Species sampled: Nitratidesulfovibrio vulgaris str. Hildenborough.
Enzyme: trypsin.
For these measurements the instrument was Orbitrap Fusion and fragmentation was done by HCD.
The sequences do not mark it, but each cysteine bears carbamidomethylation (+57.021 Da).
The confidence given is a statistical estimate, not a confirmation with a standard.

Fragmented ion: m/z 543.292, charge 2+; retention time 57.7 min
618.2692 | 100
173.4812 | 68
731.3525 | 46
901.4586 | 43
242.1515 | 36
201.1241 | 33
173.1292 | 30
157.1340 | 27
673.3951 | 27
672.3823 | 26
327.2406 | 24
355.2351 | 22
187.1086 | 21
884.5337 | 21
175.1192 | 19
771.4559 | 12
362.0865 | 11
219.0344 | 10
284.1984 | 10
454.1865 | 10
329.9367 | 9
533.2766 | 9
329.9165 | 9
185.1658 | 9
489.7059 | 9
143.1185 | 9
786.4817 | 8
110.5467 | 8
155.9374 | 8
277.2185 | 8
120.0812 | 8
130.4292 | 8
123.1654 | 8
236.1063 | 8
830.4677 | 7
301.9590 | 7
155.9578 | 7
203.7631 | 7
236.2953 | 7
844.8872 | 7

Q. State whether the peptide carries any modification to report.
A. None to report.

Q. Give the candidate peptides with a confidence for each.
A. ALGIIPGECR - high, 99%

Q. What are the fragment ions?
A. [(175.1192, "y1"), (618.2692, "y5"), (731.3525, "y6"), (901.4586, "y8"), (242.1515, "b3"), (355.2351, "b4"), (157.1340, "a2"), (327.2406, "a4"), (284.1984, "LGI internal")]

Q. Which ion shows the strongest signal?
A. m/z 618.2692 is labelled y5, which refers to the last 5 residues (PGECR), charge 1+.

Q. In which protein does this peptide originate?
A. Imidazole glycerol phosphate synthase subunit HisH (hisH, P61779), residues 96 to 105.